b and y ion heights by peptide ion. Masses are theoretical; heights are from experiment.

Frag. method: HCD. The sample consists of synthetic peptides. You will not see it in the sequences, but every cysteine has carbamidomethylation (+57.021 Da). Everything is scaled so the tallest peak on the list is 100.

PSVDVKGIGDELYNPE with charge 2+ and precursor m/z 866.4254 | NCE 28
  (185.09, 3) = b2
  (245.11, 100) = y2
  (284.16, 1) = b3
  (359.16, 15) = y3
  (399.19, 8) = b4
  (498.26, 6) = b5
  (549.28, 3) = b11^2
  (605.82, 5) = b12^2
  (626.35, 4) = b6
  (683.37, 2) = b7
  (687.35, 2) = b13^2
  (744.37, 8) = b14^2
  (796.46, 6) = b8
  (968.50, 2) = b10
  (1097.55, 3) = b11
  (1210.63, 6) = b12
  (1234.59, 1) = y11
  (1373.69, 9) = b13
  (1487.74, 18) = b14

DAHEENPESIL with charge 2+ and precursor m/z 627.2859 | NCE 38
  (132.10, 10) = y1
  (245.19, 12) = y2
  (324.13, 41) = b3
  (348.63, 4) = b6^2
  (397.16, 5) = b7^2
  (453.17, 37) = b4
  (461.68, 1) = b8^2
  (582.22, 42) = b5
  (696.26, 100) = b6
  (793.31, 4) = b7
  (922.35, 5) = b8
  (1009.39, 3) = b9

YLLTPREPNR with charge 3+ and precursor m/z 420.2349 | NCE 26
  (175.12, 2) = y1
  (277.15, 6) = b2
  (384.71, 6) = y6^2
  (386.21, 4) = y3
  (435.23, 12) = y7^2
  (491.78, 100) = y8^2
  (548.32, 39) = y9^2

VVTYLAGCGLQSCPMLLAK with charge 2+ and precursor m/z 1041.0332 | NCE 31
  (147.11, 23) = y1
  (199.14, 50) = b2
  (218.15, 46) = y2
  (300.19, 42) = b3
  (331.23, 46) = y3
  (444.32, 35) = y4
  (463.26, 23) = b4
  (576.34, 8) = b5
  (672.41, 100) = y6
  (832.44, 31) = y7
  (919.47, 42) = y8
  (921.45, 8) = b9
  (1047.53, 31) = y9
  (1160.62, 8) = y10
  (1217.64, 38) = y11
  (1377.67, 27) = y12
  (1434.69, 69) = y13
  (1505.73, 62) = y14
  (1506.71, 42) = b14

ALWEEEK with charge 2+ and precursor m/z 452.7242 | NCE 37
  (147.11, 64) = y1
  (185.13, 31) = b2
  (276.16, 62) = y2
  (405.20, 47) = y3
  (534.24, 70) = y4
  (720.32, 100) = y5
  (833.40, 6) = y6

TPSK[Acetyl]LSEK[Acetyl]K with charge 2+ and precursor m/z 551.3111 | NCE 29
  (147.11, 9) = y1
  (199.11, 14) = b2
  (286.14, 2) = b3
  (317.22, 18) = y2
  (408.74, 3) = y6^2
  (446.26, 4) = y3
  (452.26, 10) = y7^2
  (456.25, 8) = b4
  (500.79, 100) = y8^2
  (533.29, 31) = y4
  (569.33, 8) = b5
  (646.38, 29) = y5
  (656.36, 1) = b6
  (785.40, 3) = b7
  (816.48, 12) = y6
  (903.51, 34) = y7
  (955.51, 3) = b8
  (1000.57, 5) = y8

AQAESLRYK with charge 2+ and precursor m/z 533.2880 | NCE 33
  (136.07, 5) = imm Y
  (147.11, 11) = y1
  (200.10, 42) = b2
  (271.14, 9) = b3
  (310.18, 3) = y2
  (333.70, 1) = y5^2
  (398.22, 2) = y6^2
  (433.74, 6) = y7^2
  (466.28, 5) = y3
  (497.77, 2) = y8^2
  (579.36, 5) = y4
  (666.39, 25) = y5
  (756.40, 3) = b7
  (795.44, 30) = y6
  (866.47, 100) = y7

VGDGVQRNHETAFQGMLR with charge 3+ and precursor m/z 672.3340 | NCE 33
  (157.10, 18) = b2
  (175.12, 44) = y1
  (272.12, 5) = b3
  (329.15, 10) = b4
  (476.26, 35) = y4
  (482.24, 29) = b9^2
  (546.76, 59) = b10^2
  (595.29, 6) = y10^2
  (597.29, 30) = b11^2
  (604.32, 38) = y5
  (632.81, 17) = b12^2
  (730.36, 7) = y12^2
  (751.39, 51) = y6
  (794.39, 37) = y13^2
  (822.43, 55) = y7
  (826.42, 19) = b8
  (843.93, 7) = y14^2
  (864.40, 18) = b16^2
  (872.44, 55) = y15^2
  (923.48, 100) = y8
  (929.95, 30) = y16^2
  (958.46, 98) = y17^2
  (963.48, 6) = b9
  (1052.52, 36) = y9

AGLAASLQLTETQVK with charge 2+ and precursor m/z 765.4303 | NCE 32
  (147.11, 10) = y1
  (242.15, 100) = b3
  (246.18, 9) = y2
  (313.19, 42) = b4
  (374.24, 9) = y3
  (384.22, 14) = b5
  (471.26, 10) = b6
  (475.29, 35) = y4
  (584.34, 7) = b7
  (604.33, 22) = y5
  (609.34, 2) = y11^2
  (705.38, 55) = y6
  (712.40, 3) = b8
  (818.46, 61) = y7
  (825.48, 5) = b9
  (946.52, 62) = y8
  (1059.60, 44) = y9
  (1146.64, 90) = y10
  (1217.67, 61) = y11
  (1288.71, 22) = y12

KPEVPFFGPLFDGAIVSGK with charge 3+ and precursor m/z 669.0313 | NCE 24
  (147.11, 1) = y1
  (204.13, 5) = y2
  (226.15, 3) = b2
  (276.16, 3) = b5^2
  (291.17, 22) = y3
  (355.20, 1) = b3
  (390.23, 16) = y4
  (423.23, 5) = b7^2
  (447.24, 12) = y9^2
  (451.74, 23) = b8^2
  (454.27, 34) = b4
  (500.27, 35) = b9^2
  (503.32, 10) = y5
  (551.32, 3) = b5
  (552.31, 100) = y11^2
  (556.81, 31) = b10^2
  (574.36, 6) = y6
  (580.82, 38) = y12^2
  (630.34, 17) = b11^2
  (631.38, 41) = y7
  (654.35, 7) = y13^2
  (687.86, 11) = b12^2
  (698.39, 37) = b6
  (716.37, 3) = b13^2
  (746.40, 75) = y8
  (751.89, 6) = b14^2
  (776.41, 14) = y15^2
  (808.43, 5) = b15^2
  (845.46, 37) = b7
  (857.96, 2) = b16^2
  (893.47, 94) = y9
  (902.48, 77) = b8
  (1006.56, 15) = y10
  (1103.61, 16) = y11
  (1112.61, 16) = b10
  (1160.63, 11) = y12
  (1307.70, 1) = y13

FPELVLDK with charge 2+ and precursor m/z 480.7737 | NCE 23
  (147.11, 4) = y1
  (245.13, 8) = b2
  (262.14, 3) = y2
  (374.17, 3) = b3
  (375.22, 3) = y3
  (407.24, 100) = y7^2
  (474.29, 3) = y4
  (487.26, 2) = b4
  (586.32, 3) = b5
  (587.38, 6) = y5
  (699.41, 1) = b6
  (716.42, 23) = y6
  (813.47, 22) = y7

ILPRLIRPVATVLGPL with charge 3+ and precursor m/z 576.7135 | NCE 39
  (132.10, 4) = y1
  (227.18, 7) = b2
  (229.15, 100) = y2
  (286.18, 20) = y3
  (431.80, 4) = b7^2
  (480.33, 3) = b4
  (529.86, 2) = b9^2
  (565.38, 5) = b10^2
  (593.41, 2) = b5
  (615.91, 39) = b11^2
  (665.44, 53) = b12^2
  (706.50, 2) = b6
  (721.98, 23) = b13^2
  (750.49, 75) = b14^2
  (751.48, 15) = y14^2
  (862.60, 1) = b7

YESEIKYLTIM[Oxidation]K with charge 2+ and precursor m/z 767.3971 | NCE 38
  (147.11, 27) = y1
  (293.11, 100) = b2
  (294.15, 72) = y2
  (380.15, 30) = b3
  (407.23, 15) = y3
  (456.76, 3) = y7^2
  (508.28, 18) = y4
  (509.19, 28) = b4
  (513.31, 2) = y8^2
  (621.34, 19) = y10^2
  (750.37, 7) = b6
  (784.43, 15) = y6
  (912.52, 13) = y7
  (1025.61, 4) = y8
  (1026.51, 8) = b8
  (1127.56, 5) = b9
  (1240.65, 1) = b10
  (1241.68, 5) = y10